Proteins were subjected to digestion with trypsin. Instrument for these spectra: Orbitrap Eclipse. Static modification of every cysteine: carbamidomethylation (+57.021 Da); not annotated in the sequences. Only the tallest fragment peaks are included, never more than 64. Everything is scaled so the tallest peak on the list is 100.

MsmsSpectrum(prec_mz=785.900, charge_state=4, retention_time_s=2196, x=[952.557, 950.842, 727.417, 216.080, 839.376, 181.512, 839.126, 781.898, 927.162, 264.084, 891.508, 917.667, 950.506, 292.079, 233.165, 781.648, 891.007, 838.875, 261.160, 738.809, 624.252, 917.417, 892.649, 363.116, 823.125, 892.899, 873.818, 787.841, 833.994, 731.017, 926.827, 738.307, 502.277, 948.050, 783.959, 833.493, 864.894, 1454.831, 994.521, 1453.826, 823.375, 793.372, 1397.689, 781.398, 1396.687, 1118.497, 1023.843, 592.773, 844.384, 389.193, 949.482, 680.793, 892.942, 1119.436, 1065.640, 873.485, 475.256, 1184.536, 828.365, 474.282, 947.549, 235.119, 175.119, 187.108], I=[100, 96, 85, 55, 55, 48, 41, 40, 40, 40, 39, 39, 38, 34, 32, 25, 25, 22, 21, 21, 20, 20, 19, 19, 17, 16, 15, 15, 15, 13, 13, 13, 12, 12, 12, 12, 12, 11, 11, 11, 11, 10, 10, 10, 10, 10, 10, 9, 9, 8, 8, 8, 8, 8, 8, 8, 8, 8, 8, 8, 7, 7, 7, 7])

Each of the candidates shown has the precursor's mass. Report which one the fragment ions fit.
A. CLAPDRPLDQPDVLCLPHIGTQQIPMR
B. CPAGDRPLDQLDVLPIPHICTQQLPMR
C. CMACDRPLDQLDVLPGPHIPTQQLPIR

Which one? C, CMACDRPLDQLDVLPGPHIPTQQLPIR. Totals of matched b and y ions: 1 for A, 1 for B and 20 for C.

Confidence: 99%
Labelled peaks: 175.119: y1; 264.084: a2; 292.079: b2; 363.116: b3; 389.193: int(PGPH); 502.277: int(PGPHI); 624.252: b10^2+; 680.793: b11^2+; 727.417: y13^2+; 738.307: b12^2+; 738.809: b12^2+ iso1; 781.398: p-H2O^4+; 781.648: p-NH3^4+; 781.898: p-NH3^4+ iso1; 783.959: y14^2+; 787.841: b13^2+; 833.493: y15^2+; 833.994: y15^2+ iso1; 844.384: b14^2+; 873.485: y23^3+; 873.818: y23^3+ iso1; 891.007: y16^2+; 891.508: y16^2+ iso1; 926.827: y24^3+; 927.162: y24^3+ iso1; 947.549: y17^2+; 948.050: y17^2+ iso1; 950.506: y25^3+; 950.842: y25^3+ iso1; 952.557: y8; 1065.640: y9; 1119.436: b9; 1453.826: y13; 1454.831: y13 iso1